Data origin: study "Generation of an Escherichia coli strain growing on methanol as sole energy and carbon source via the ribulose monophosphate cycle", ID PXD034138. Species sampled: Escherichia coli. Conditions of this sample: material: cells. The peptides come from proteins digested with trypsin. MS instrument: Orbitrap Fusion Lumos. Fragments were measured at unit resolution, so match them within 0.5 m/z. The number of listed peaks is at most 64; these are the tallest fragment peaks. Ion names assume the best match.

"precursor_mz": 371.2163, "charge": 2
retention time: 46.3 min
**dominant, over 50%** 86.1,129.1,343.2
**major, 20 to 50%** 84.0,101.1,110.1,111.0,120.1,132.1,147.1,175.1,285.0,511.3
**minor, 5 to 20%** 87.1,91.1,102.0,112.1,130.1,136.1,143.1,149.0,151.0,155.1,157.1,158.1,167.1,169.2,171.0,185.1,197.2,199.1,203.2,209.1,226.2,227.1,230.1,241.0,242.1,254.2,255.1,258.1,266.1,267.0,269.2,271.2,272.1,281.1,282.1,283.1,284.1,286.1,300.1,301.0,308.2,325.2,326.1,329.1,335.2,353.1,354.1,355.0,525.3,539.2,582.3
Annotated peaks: 132.1 y1, 203.2 y2, 343.2 b3, 539.2 b5, 185.1 y2-H2O, 269.2 b2-NH3, 325.2 b3-H2O, 326.1 b3-NH3, 258.1 a2, 86.1 imm(L/I)
Assignment: ERGPVAI
Reliability: more likely than not
Observed mass: 740.418 Da